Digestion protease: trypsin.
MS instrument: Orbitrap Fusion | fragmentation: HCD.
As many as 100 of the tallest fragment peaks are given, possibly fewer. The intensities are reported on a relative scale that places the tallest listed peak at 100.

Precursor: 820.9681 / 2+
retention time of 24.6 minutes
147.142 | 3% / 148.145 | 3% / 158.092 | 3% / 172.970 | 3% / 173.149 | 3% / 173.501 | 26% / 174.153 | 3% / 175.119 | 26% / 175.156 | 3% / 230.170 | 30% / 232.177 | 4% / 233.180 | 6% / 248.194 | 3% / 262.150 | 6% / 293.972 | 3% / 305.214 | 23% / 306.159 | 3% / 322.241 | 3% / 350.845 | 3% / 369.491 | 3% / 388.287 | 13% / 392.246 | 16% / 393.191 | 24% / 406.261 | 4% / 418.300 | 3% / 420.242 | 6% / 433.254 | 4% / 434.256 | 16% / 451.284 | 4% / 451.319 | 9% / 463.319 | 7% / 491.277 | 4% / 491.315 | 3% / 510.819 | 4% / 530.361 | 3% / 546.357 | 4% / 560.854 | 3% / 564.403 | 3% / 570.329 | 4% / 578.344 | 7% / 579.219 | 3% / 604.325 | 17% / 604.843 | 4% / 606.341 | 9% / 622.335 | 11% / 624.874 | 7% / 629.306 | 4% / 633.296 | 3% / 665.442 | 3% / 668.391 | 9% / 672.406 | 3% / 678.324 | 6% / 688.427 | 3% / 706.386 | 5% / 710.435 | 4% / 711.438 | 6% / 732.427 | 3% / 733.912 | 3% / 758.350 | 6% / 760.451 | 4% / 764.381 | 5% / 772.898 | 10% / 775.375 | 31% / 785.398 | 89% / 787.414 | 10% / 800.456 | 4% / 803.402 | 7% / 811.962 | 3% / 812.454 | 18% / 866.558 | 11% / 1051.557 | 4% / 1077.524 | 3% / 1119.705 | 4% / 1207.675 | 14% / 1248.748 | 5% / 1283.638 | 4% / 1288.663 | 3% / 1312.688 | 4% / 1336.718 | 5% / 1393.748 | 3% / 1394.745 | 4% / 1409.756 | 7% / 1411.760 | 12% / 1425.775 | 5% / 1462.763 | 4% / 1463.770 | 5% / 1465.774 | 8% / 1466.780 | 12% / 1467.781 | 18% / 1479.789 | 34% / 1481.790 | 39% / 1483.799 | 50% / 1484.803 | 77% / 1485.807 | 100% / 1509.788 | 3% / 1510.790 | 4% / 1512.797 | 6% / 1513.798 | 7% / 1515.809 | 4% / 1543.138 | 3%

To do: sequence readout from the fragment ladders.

The precursor has m/z 820.9681 and charge 2+, which gives a neutral mass of 1639.922 Da.

The y ladder begins at 19.018 (water plus a proton) and is read from the C-terminus:
y1 175.119: +156.101 = R
y2 306.159: +131.040 = M
y3 393.191: +87.032 = S
y? 678.324: +285.133 = possibly E + R, or V + W (order not shown)
y? 775.375: +97.051 = P
y? 1207.675: +432.300 = K(+304.21)
Delta mass, final y ion to intact peptide (MH+): 433.25 = E with the terminal +304.21

Starting from a proton (1.007), the b series reads from the N-terminus:
b1 434.256: +433.249 = E with the terminal +304.21
b2 866.558: +432.302 = K(+304.21)
b? 1119.705: +253.147 = possibly P + R (order not shown)
b? 1248.748: +129.043 = E
Step from the final b ion to the whole peptide (MH+ - H2O): 374.17 = an unassigned stretch

Across the two ladders, b 1119.705 to the complement of y 678.324: 156.09 = possibly R, or G + V (order not shown)

From these steps alone: [+304.2071]-EK[+304.2071]P<gap 156.09>ESMR.

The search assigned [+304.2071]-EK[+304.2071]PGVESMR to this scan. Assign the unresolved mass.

- GV: calculated 156.090, observed 156.09
The peptide's calculated mass is 1639.921 Da.

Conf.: near certain, 99%
Peaks accounted for:
y1-NH3 158.092
y1 175.119
whole tag 305.214
y2 306.159
y3 393.191
a1 406.261
b1 434.256
b4++ 510.819
b6++ 624.874
b7++ 668.391
y6 678.324
b8++ 733.912
y7-NH3 758.350
y7 775.375
precursor-H2O++ 811.962
precursor-NH3++ 812.454
b2 866.558
b5 1119.705
y8 1207.675
b6 1248.748